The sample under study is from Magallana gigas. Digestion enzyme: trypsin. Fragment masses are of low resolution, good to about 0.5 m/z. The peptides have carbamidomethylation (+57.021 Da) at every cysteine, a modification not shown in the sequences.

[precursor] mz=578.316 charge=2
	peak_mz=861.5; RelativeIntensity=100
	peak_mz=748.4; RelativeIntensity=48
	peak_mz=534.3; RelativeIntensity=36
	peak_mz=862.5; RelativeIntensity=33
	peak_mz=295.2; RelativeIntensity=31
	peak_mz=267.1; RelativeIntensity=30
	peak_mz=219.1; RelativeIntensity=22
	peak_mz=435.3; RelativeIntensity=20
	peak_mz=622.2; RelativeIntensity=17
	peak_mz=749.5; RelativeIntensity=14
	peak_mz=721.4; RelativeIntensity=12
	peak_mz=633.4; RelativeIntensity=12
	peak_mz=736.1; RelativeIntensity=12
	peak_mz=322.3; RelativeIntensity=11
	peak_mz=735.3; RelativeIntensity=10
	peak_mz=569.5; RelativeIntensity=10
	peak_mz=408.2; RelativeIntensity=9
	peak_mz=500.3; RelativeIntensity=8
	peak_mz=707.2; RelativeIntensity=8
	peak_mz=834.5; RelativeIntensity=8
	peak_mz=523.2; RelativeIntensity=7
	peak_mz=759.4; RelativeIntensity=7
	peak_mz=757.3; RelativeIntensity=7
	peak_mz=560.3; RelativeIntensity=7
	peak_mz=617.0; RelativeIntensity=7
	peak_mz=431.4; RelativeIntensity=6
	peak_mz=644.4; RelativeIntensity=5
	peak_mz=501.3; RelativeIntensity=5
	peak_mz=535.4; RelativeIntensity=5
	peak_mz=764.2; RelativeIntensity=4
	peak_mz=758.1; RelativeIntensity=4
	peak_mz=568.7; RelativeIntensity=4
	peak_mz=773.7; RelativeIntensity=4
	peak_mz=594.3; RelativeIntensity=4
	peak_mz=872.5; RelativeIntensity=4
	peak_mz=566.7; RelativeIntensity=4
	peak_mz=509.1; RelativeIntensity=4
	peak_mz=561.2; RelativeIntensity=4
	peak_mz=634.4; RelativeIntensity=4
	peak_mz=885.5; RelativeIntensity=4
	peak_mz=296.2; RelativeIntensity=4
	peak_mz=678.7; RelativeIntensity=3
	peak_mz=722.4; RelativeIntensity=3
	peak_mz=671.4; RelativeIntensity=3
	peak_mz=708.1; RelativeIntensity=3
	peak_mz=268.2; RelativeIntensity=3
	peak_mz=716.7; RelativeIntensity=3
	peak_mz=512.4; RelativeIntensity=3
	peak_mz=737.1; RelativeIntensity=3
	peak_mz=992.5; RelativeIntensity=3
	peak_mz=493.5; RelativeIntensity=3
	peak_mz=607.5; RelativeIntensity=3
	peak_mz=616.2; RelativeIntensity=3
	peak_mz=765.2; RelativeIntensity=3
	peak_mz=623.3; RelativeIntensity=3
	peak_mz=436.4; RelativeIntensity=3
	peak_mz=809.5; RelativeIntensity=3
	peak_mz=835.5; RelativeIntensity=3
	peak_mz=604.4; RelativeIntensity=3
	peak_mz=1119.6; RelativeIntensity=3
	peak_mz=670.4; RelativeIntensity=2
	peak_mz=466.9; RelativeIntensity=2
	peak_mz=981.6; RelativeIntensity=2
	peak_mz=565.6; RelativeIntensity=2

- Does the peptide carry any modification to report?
  None to report.

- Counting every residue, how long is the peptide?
  The peptide is 9 residues long.

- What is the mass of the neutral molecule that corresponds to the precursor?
  (m/z − 1.00728) × 2 = 1154.617 Da.

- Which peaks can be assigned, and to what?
  a2	267.1
b2	295.2
y2	322.3
b3	408.2
y7²⁺	431.4
y3	435.3
y3 M+1	436.4
b4	523.2
y4	534.3
y4 M+1	535.4
parent-H2O²⁺	569.5
a5	594.3
b5-H2O	604.4
b5	622.2
b5 M+1	623.3
y5	633.4
y5 M+1	634.4
b6	721.4
b6 M+1	722.4
y6	748.4
y6 M+1	749.5
b7	834.5
b7 M+1	835.5
y7	861.5
y7 M+1	862.5
b8	981.6
y8	992.5

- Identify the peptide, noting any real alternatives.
  YMIDVVIFR
Estimated confidence: 99%

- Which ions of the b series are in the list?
  b2, b3, b4, b5, b6, b7 and b8.

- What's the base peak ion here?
  The ion at m/z 861.5 is y7, corresponding to the last 7 residues (IDVVIFR), charge 1+.

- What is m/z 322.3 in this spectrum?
  The signal at m/z 322.3 corresponds to y2, namely the last 2 residues (FR), charge 1+.